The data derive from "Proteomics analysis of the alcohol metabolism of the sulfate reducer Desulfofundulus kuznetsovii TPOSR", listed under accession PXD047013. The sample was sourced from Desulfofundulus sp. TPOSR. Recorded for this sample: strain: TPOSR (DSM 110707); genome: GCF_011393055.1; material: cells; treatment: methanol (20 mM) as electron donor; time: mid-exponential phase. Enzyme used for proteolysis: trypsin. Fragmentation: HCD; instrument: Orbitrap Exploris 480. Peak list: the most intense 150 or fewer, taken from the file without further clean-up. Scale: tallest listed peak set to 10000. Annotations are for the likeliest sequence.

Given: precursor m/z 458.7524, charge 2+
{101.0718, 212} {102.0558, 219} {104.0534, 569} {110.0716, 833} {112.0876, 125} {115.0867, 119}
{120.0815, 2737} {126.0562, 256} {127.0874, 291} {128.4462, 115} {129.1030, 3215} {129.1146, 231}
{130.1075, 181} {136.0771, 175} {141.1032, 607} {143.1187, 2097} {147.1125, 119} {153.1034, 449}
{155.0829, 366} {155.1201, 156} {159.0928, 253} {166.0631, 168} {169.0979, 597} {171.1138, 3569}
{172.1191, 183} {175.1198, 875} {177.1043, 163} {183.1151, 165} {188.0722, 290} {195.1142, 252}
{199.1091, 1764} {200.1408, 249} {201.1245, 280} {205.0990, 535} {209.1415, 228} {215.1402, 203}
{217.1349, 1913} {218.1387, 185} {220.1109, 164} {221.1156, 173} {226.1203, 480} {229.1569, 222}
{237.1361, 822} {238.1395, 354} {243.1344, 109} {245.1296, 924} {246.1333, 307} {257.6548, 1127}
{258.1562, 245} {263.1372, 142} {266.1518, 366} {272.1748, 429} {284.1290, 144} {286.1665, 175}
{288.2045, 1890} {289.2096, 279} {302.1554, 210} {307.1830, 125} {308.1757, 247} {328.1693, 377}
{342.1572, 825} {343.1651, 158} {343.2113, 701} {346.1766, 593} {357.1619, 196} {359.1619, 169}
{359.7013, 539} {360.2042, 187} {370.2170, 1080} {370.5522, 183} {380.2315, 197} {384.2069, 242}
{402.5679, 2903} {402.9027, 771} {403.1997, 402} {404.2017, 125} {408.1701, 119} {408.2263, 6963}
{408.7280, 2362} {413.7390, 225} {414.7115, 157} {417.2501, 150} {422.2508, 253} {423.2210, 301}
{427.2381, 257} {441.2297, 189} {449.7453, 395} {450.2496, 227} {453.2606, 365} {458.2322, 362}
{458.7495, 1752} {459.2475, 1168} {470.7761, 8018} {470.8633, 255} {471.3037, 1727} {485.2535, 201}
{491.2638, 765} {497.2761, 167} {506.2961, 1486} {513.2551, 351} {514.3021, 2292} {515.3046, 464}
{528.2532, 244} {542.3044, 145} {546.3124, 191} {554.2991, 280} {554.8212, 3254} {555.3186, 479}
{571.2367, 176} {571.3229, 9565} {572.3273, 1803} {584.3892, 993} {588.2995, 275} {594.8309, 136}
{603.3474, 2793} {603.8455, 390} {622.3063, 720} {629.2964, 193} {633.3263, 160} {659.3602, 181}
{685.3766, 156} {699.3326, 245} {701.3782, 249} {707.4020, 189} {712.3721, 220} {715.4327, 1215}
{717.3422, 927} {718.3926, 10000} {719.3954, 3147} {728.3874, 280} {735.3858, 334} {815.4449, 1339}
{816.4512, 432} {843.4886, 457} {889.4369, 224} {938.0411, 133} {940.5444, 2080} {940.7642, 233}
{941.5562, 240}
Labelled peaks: [(175.1198, "y1 +R"), (288.2045, "y2 +L"), (417.2501, "y3 +E"), (514.3021, "y4 +P"), (257.6548, "y4(2+)"), (571.3229, "y5 +G"), (286.1665, "y5(2+)"), (718.3926, "y6 +F"), (359.7013, "y6(2+)"), (815.4449, "y7 +P"), (408.2263, "y7(2+)"), (199.1091, "b2 +TP"), (346.1766, "b3 +F"), (403.1997, "b4 +G"), (629.2964, "b6 +PE"), (497.2761, "y4-NH3"), (554.2991, "y5-NH3"), (328.1693, "b3-H2O"), (171.1138, "a2"), (449.7453, "parent-H2O(2+)"), (458.7495, "parent(2+)"), (127.0874, "GP-CO internal"), (155.0829, "GP internal"), (177.1043, "FG-CO internal"), (205.0990, "FG internal"), (215.1402, "EL-CO internal"), (217.1349, "PF-CO internal"), (243.1344, "EL internal"), (245.1296, "PF internal"), (102.0558, "immonium E"), (112.0876, "immonium R-NH3"), (120.0815, "immonium F"), (129.1146, "immonium R"), (172.1191, "a2 M+1"), (218.1387, "PF-CO internal M+1"), (246.1333, "PF internal M+1"), (258.1562, "y4(2+) M+1"), (289.2096, "y2 M+1"), (360.2042, "y6(2+) M+1"), (404.2017, "b4 M+1"), (408.7280, "y7(2+) M+1"), (450.2496, "parent-H2O(2+) M+1"), (459.2475, "parent(2+) M+1"), (515.3046, "y4 M+1"), (572.3273, "y5 M+1"), (719.3954, "y6 M+1"), (816.4512, "y7 M+1")]
Top hit: TPFGPELR
Reliability: 0.50
Alternative assignments: TPFGPEIR (confidence 0.50)
The I/L forms fit the peaks equally well.
Measured neutral mass: 915.490 Da